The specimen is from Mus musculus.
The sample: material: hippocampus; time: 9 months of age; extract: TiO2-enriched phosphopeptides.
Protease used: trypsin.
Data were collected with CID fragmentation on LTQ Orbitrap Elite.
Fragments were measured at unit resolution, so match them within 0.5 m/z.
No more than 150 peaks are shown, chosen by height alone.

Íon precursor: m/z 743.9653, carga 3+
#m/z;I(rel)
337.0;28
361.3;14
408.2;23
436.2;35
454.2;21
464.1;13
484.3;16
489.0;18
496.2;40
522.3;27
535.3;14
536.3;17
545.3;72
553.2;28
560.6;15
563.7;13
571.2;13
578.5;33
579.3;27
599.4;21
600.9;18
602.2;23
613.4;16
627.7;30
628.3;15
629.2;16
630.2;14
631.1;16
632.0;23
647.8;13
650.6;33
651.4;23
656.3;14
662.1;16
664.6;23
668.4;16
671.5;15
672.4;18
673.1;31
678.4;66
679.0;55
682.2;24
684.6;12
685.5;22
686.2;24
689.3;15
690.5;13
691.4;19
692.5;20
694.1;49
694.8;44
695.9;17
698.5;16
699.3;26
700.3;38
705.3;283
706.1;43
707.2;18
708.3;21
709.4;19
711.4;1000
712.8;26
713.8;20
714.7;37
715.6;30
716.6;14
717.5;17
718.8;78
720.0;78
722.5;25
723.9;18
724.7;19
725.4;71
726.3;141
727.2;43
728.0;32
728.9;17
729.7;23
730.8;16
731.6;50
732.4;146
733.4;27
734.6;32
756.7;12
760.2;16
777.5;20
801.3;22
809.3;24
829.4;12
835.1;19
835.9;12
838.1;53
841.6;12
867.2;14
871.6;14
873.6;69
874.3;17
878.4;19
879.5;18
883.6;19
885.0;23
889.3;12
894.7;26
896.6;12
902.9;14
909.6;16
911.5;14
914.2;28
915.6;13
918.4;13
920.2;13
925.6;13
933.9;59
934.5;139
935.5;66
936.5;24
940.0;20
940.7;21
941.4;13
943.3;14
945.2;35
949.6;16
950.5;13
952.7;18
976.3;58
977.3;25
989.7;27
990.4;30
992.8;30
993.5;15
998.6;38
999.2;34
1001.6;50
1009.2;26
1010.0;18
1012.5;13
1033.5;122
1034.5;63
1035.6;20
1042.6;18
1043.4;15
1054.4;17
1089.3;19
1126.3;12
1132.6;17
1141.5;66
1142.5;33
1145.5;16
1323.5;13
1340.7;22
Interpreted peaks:
| m/z | ion |
|---|---|
| 732.4 | b7 |
| 934.5 | b16 2+ |
| 1033.5 | b18-H2O 2+ |
| 720.0 | b13-H3PO4 2+ |
| 545.3 | y9 2+ |
| 1141.5 | b10 |
| 976.3 | y8 |
| 1142.5 | b10 isotope |
| 522.3 | b10-H3PO4 2+ |
| 579.3 | y5 |
| 733.4 | b7 isotope |
| 977.3 | y8 isotope |
| 809.3 | y7 |
| 801.3 | b8-H3PO4 |
Top candidate: (pyro)-QLHIEGAS(ph)LELS(ph)DDDTESK
Confidence: confident
Mass error: -1.0 ppm
Intensity explained: 16%
Bonds covered: 6 of 18
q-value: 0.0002
Neutral mass: 2228.874 Da
Order not shown by the fragments: Q1-A7, S8-E10, D15-T16, E17-K19